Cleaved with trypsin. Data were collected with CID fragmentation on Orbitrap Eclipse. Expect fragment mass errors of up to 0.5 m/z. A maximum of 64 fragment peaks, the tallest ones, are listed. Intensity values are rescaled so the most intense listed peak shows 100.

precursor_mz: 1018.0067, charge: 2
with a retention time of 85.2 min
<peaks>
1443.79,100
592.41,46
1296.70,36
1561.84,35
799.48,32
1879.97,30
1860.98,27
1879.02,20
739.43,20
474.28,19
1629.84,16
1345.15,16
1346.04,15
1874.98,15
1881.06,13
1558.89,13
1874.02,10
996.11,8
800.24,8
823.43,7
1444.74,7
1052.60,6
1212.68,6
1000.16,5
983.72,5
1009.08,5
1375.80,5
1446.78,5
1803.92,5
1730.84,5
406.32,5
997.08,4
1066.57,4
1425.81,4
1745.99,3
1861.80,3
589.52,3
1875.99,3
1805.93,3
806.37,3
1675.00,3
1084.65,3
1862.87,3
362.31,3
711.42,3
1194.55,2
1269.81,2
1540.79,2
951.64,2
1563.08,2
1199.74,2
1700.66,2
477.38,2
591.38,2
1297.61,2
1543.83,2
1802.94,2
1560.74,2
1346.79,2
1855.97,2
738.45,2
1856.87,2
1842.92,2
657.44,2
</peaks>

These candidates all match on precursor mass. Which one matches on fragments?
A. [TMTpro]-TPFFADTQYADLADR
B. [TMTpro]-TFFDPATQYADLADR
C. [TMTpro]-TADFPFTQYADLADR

C: [TMTpro]-TADFPFTQYADLADR. Matched ions (b and y): 16 for A, 16 for B and 23 for C.

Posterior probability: 99%
Peaks accounted for:
  1443.79 y12
  592.41 b3
  1296.70 y11
  1561.84 b11
  1860.98 b14
  739.43 b4
  474.28 y4
  1629.84 y14
  1558.89 y13
  823.43 y7
  1444.74 y12 isotope
  1052.60 y9
  1212.68 b8
  983.72 b6
  1009.08 p-H2O^2
  1375.80 b9
  1446.78 b10
  406.32 b1
  1066.57 b7-H2O
  1425.81 y12-H2O
  1745.99 b13
  1861.80 b14 isotope
  589.52 y5
  1675.00 b12
  1084.65 b7
  711.42 a4
  1194.55 b8-H2O
  1540.79 y13-H2O
  951.64 y8
  1199.74 y10
  477.38 b2
  591.38 y10-H2O^2
  1297.61 y11 isotope
  1543.83 b11-H2O
  1842.92 b14-H2O